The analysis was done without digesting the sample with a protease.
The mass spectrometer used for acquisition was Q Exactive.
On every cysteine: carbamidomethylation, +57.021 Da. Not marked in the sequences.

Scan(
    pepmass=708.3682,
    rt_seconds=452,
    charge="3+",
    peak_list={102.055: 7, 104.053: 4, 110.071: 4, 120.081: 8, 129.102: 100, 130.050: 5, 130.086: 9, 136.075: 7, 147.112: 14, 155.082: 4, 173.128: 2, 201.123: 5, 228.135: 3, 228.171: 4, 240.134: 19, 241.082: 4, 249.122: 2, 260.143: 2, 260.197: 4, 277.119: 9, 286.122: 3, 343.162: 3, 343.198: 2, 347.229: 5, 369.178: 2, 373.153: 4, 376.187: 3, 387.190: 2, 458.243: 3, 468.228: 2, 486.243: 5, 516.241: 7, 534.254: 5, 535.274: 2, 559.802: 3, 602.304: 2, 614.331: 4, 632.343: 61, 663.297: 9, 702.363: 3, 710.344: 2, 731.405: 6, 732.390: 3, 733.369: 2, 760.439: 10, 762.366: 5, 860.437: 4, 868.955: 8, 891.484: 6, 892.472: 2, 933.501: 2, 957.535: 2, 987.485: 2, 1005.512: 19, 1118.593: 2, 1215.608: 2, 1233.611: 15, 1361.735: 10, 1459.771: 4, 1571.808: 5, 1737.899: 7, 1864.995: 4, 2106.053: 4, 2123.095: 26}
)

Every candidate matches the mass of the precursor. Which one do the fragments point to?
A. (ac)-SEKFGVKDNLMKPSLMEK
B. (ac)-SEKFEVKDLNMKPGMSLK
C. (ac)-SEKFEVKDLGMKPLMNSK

Result: B, (ac)-SEKFEVKDLNMKPGMSLK.

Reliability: almost certain
Annotated peaks: 102.055 -> a1+, 104.053 -> imm M, 120.081 -> imm F, 129.102 -> y1-H2O+, 130.050 -> b1+, 130.086 -> y1-NH3+, 147.112 -> y1+, 155.082 -> int. PG, 173.128 -> int. SL-CO, 201.123 -> int. SL, 228.135 -> int. LN, 228.171 -> int. VK, 241.082 -> b2-H2O+, 249.122 -> int. FE-CO, 260.143 -> int. MK, 260.197 -> y2+, 277.119 -> int. FE, 286.122 -> int. PGM, 343.162 -> int. DLN, 343.198 -> int. VKD, 347.229 -> y3+, 369.178 -> b3-H2O+, 373.153 -> int. PGMS, 376.187 -> int. FEV, 387.190 -> b3+, 516.241 -> b4-H2O+, 534.254 -> b4+, 559.802 -> y10++, 614.331 -> y6-H2O+, 632.343 -> y6+, 663.297 -> b5+, 702.363 -> precursor-H2O+++, 760.439 -> y7+, 762.366 -> b6+, 860.437 -> y15-NH3++, 868.955 -> y15++, 891.484 -> y8+, 987.485 -> b8-H2O+, 1005.512 -> y9+, 1361.735 -> y12+, 1864.995 -> y16+, 2123.095 -> precursor+